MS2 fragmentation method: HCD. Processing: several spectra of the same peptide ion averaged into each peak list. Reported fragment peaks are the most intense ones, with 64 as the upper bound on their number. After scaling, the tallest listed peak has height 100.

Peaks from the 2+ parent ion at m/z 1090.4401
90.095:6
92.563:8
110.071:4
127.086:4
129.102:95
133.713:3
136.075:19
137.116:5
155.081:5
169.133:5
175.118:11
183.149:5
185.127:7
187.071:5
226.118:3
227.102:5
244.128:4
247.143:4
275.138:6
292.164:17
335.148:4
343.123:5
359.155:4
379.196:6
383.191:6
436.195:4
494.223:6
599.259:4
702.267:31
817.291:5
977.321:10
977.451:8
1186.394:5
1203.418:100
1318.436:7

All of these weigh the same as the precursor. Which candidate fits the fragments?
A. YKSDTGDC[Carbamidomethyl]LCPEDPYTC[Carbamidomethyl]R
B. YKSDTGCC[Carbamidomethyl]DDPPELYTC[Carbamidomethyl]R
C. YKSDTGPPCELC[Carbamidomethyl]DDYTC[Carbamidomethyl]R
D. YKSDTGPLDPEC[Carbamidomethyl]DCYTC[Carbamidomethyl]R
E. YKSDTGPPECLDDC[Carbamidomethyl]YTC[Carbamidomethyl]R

Result: D, YKSDTGPLDPEC[Carbamidomethyl]DCYTC[Carbamidomethyl]R.

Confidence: near certain, 99%
Annotation: y1 at 175.118 | y2 at 335.148 | y3 at 436.195 | y4 at 599.259 | y5 at 702.267 | y6 at 817.291 | y7 at 977.321 | y9 at 1203.418 | y10 at 1318.436 | b2 at 292.164 | b3 at 379.196 | b4 at 494.223 | b9 at 977.451 | y9-NH3 at 1186.394 | b2-NH3 at 275.138 | internal GP-CO at 127.086 | internal GP at 155.081 | internal PE at 227.102 | internal GPLD at 383.191 | Y immonium at 136.075